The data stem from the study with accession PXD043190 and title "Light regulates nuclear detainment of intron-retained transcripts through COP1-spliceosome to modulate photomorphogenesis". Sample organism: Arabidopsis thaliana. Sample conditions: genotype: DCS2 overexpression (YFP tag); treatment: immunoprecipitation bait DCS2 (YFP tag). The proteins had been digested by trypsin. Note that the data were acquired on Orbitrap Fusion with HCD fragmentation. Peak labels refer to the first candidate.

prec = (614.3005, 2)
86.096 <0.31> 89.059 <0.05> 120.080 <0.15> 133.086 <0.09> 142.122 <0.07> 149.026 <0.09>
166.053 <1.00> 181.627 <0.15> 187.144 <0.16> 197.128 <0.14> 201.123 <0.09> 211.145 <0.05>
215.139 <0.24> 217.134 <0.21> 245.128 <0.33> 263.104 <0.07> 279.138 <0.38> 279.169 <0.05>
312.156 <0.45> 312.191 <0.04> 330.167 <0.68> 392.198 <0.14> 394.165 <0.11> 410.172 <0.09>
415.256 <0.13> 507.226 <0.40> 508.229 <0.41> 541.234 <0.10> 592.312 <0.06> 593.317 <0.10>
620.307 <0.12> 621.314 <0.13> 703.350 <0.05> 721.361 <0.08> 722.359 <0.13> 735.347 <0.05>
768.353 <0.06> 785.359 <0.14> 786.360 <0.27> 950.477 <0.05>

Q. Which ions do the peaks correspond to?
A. 166.053 y_1, 330.167 b_3, 312.156 b_3-H2O, 507.226 internal-PFFD, 279.138 y_2, 245.128 internal-PF, 86.096 immonium L/I, 215.139 b_2, 217.134 internal-PF-CO, 187.144 a_2, 120.080 immonium F, 392.198 internal-PFF, 785.359 y_6, 197.128 b_2-H2O, 620.307 internal-PFFDL, 394.165 y_3, 541.234 y_4, 410.172 internal-FFD, 721.361 y_6-CH4SO, 263.104 internal-FD, 211.145 internal-LP

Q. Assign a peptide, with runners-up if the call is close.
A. LTDLPFFDLM[+15.9949], very strong

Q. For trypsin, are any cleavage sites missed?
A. No missed sites.

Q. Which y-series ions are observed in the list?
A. y1, y2, y3, y4 and y6.

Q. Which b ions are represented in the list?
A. b2 and b3.

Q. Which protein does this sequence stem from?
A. Protoporphyrinogen oxidase 1, chloroplastic (PPOX1, P55826), residues 159 to 168; the same sequence is also encoded elsewhere (other genes: 1).